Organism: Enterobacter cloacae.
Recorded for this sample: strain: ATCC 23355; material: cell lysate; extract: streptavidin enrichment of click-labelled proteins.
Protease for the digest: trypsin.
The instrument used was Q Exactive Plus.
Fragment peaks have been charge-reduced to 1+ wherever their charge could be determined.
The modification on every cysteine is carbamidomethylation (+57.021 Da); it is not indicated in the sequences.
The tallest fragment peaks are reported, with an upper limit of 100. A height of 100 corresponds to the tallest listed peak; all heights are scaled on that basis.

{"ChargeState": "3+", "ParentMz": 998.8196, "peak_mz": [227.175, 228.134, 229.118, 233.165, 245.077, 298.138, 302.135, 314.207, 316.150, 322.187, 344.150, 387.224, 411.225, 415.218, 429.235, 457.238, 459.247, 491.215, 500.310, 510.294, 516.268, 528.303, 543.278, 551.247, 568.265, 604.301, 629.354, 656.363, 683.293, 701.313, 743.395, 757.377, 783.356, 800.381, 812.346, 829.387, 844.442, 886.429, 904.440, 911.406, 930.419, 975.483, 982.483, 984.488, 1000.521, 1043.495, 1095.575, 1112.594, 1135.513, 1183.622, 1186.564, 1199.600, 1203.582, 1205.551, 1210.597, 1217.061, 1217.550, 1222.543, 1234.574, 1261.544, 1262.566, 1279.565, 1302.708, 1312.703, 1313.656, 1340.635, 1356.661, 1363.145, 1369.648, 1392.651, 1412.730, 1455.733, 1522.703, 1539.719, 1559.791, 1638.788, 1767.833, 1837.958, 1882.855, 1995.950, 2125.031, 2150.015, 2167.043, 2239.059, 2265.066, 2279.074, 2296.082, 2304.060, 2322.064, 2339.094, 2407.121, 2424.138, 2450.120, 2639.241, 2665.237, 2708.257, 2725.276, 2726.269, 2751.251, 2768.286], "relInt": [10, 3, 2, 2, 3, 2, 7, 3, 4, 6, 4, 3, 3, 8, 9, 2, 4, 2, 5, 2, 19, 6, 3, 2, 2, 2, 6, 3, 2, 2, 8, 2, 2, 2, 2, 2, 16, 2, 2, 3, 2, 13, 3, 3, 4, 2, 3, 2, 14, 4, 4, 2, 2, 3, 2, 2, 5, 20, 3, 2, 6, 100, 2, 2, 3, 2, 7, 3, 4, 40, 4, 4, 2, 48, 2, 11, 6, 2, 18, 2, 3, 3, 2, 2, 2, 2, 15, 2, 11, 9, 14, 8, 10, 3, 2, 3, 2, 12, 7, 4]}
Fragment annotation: 322.187 y2; 459.247 y3; 516.268 y4; 629.354 y5; 743.395 y6; 844.442 y7; 975.483 y8; 1135.513 y9; 568.265 y9^2; 1222.543 y10; 1279.565 y11; 1392.651 y12; 1539.719 y13; 1638.788 y14; 1767.833 y15; 1882.855 y16; 1995.950 y17; 2167.043 y18; 2339.094 y20; 2768.286 y24; 227.175 b2; 314.207 b3; 429.235 b4; 528.303 b5; 656.363 b6; 1112.594 b10; 1356.661 b12; 1455.733 b13; 1522.703 y13-NH3; 2150.015 y18-NH3; 2322.064 y20-NH3; 2450.120 y21-NH3; 2751.251 y24-NH3; 411.225 b4-H2O; 510.294 b5-H2O; 982.483 b9-NH3; 1095.575 b10-NH3; 1210.597 b11-NH3; 500.310 a5; 228.134 internal VQ; 229.118 internal ID; 245.077 internal DE; 298.138 internal LSD-H2O; 302.135 internal SDV; 316.150 internal LSD; 415.218 internal LSDV; 457.238 internal GDK(+43.01)I; 491.215 internal DEVF
ID: LLSDVQGDK(+43.01)IDEVFIGSCMTNIGHFR
Probability correct: 90%
Mods: carbamylation on K9 | Theoretical neutral mass: 2993.4375 Da | Mass error: -0.2 ppm | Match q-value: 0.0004 | Precursor neutral mass: 2993.437 Da